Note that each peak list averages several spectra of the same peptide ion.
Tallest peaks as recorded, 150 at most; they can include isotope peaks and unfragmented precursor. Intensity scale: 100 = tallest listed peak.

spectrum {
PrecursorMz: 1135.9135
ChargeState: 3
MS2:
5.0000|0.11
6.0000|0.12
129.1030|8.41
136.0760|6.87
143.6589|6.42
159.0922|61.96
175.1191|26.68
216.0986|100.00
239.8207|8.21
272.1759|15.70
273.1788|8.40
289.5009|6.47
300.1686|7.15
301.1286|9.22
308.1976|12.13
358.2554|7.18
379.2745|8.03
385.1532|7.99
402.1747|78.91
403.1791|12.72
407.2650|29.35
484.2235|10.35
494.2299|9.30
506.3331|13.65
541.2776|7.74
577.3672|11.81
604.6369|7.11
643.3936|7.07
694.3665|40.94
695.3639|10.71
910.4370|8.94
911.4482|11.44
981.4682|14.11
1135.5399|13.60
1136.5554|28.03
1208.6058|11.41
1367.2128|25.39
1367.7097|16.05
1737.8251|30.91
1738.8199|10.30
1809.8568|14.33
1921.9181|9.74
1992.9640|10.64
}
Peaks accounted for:
136.0760: immonium Y
159.0922: immonium W
175.1191: y1
216.0986: b2
272.1759: WL-CO internal
300.1686: WL internal
301.1286: NW internal
308.1976: PPL internal
385.1532: b3-NH3
402.1747: b3
403.1791: b3 isotope
407.2650: PPLV internal
484.2235: y4
506.3331: PPLVV internal
577.3672: PPLVVA internal
694.3665: y6
695.3639: y6 isotope
910.4370: y8
981.4682: y9
1208.6058: y11
1367.2128: y26^2
1367.7097: y26^2 isotope
1809.8568: y17
Rank 1: TNWLASPPLVVAYALAGN(+0.98)MNINLASEPIGHDR
How sure: 45%
Also possible: TNWLASPPLVVAYALAGNMN(+0.98)INLASEPIGHDR, 40%; something else, 15%
Localization is not certain.
From protein: Aconitate hydratase A (acnA, P25516); Location: 546-577; Species: Escherichia coli

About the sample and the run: The sample under study is from Escherichia coli. Fragmentation was carried out by HCD.